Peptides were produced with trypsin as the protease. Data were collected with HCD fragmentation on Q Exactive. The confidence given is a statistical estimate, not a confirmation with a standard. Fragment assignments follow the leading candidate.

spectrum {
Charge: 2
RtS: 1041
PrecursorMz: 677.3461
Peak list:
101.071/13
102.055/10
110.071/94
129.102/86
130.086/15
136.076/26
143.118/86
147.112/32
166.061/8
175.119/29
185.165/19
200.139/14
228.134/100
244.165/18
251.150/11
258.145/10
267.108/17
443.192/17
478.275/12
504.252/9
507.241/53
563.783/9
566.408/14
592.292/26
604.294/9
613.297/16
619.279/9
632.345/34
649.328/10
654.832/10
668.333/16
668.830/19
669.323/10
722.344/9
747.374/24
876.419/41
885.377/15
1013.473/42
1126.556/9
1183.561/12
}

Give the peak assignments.
147.112 is y1 +K, 632.345 is y5, 747.374 is y6 +D, 876.419 is y7 +E, 1013.473 is y8 +H, 507.241 is y8 2+, 1126.556 is y9 +I, 563.783 is y9 2+, 592.292 is y10 2+ +G, 228.134 is b2 +(cam)-LG, 478.275 is b4 +IH, 722.344 is b6 +ED, 604.294 is b10 2+, 129.102 is y1-H2O, 130.086 is y1-NH3, 143.118 is a1, 200.139 is a2, 668.830 is precursor-NH3 2+, 251.150 is internal-IH, 267.108 is internal-HE, 101.071 is immonium Q, 102.055 is immonium E, 110.071 is immonium H

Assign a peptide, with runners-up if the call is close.
(cam)-LGIHEDSQNRK
Confidence: highly likely
Alternatives: n/a

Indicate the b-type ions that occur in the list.
b2, b4, b6 and b10.

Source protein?
Heat shock protein HSP 90-alpha (HSP90AA1, P07900), residues 447 to 457.

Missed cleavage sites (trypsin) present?
1, namely after R10.